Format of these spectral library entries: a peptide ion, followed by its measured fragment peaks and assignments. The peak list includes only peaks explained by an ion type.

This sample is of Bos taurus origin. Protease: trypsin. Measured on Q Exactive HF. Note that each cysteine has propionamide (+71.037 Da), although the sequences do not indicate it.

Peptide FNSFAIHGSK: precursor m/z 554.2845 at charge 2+
84.081   13 (imm(K-NH3))
86.097   44 (imm(L/I))
110.071   31 (imm(H))
120.081   100 (imm(F))
129.102   26 (y1-H2O)
147.112   16 (y1)
245.093   17 (b2-NH3)
262.117   24 (b2)
291.167   14 (y3)
428.227   14 (y4)
612.349   21 (y6)
759.413   15 (y7)
846.444   26 (y8)
How sure: very high, 99%